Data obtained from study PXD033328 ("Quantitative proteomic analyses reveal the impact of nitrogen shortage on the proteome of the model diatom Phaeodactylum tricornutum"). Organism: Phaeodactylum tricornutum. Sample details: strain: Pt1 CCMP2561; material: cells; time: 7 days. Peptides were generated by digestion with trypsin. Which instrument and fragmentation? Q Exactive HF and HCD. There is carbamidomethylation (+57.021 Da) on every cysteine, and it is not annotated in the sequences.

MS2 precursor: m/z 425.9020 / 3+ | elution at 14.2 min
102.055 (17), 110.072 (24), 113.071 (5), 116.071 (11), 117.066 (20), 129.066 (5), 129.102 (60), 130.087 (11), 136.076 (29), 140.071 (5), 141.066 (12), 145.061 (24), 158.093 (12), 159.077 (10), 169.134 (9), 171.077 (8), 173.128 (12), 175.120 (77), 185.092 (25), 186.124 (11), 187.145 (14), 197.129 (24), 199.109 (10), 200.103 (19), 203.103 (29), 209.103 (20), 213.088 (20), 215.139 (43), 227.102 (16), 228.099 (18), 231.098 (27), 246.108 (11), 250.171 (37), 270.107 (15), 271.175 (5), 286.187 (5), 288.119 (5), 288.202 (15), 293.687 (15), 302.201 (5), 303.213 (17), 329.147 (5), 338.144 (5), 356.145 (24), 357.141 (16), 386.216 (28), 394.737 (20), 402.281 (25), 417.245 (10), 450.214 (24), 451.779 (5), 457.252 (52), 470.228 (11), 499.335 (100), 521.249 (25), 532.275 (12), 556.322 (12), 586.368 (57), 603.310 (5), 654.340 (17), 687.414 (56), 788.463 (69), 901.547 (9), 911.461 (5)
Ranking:
* SGTEITTSPVKR: 99%
Formula: C53H94N16O20 | Theoretical neutral mass: 1274.6830 Da | Mass error: +0.9 ppm | Cleavages seen: 10 of 11 | Protein's organism: Phaeodactylum tricornutum | Observed mass: 1274.684 Da
Ion assignments:
- immonium E, 102.06
- a(2), 117.07
- internal GT-H2O, 141.07
- b(2), 145.06
- y(1)-NH3, 158.09
- internal GT, 159.08
- internal PV-CO, 169.13
- y(1), 175.12
- internal SP, 185.09
- internal IT-CO, 187.15
- internal PV, 197.13
- internal TT, 203.10
- internal TE-H2O, 213.09
- internal IT, 215.14
- b(3)-H2O, 228.10
- internal TE, 231.10
- b(3), 246.11
- y(4)²⁺, 250.17
- internal GTE-H2O, 270.11
- y(2)-NH3, 286.19
- internal GTE, 288.12
- y(5)²⁺, 293.69
- y(2), 303.21
- b(4)-H2O, 357.14
- y(7)²⁺, 394.74
- y(3), 402.28
- b(5)-H2O, 470.23
- y(4), 499.34
- y(5), 586.37
- y(6), 687.41
- y(7), 788.46
- y(8), 901.55